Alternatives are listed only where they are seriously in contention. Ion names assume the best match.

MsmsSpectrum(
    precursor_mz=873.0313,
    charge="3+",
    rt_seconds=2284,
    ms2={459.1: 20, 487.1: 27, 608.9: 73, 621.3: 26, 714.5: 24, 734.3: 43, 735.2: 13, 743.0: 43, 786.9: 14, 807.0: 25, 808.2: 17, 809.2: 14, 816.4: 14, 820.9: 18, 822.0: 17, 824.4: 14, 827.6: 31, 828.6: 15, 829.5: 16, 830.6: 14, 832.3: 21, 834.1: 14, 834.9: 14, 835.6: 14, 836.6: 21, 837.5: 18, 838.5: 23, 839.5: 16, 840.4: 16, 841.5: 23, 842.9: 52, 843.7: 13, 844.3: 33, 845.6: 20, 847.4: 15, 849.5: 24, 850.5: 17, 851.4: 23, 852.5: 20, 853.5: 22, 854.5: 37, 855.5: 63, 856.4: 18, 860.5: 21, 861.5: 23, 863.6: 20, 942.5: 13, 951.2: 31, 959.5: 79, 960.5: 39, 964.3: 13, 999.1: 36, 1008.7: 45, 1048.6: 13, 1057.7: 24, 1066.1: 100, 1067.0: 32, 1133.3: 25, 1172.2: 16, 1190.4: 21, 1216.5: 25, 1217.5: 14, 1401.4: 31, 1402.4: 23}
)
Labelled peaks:
| m/z | ion |
|---|---|
| 621.3 | y5 |
| 734.3 | y6 |
| 959.5 | y8 |
| 1216.5 | y10 |
| 608.9 | y10^2 |
| 714.5 | y12^2 |
| 743.0 | y13^2 |
| 807.0 | y14^2 |
| 951.2 | y16^2 |
| 1008.7 | y17^2 |
| 1066.1 | y18^2 |
| 487.1 | b4 |
| 1133.3 | b9 |
| 1190.4 | b10 |
| 1401.4 | b12 |
| 999.1 | b17^2 |
| 820.9 | b14-18^2 |
| 459.1 | a4 |
| 735.2 | y6 13C |
| 960.5 | y8 13C |
| 1217.5 | y10 13C |
| 1402.4 | b12 13C |
Likeliest peptide: C[+39.9949]EDVDDC[+57.0215]KQGPNPC[+57.0215]PQLC[+57.0215]VNTK
Confidence: very weak, 35%
Neutral mass: 2616.072 Da

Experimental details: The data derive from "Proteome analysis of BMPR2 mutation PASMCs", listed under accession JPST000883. In terms of species, the sample is from Mus musculus. Proteomic LC-MS/MS on an Orbitrap Fusion with CID fragmentation. Conditions of this sample: material: pulmonary artery smooth muscle cells; genotype: BMPR2 mutant, PERK conditional knockout; treatment: hypoxia. Protein digestion was performed with trypsin. Spectra were acquired on Orbitrap Fusion ETD. Fragments were measured at unit resolution, so match them within 0.5 m/z.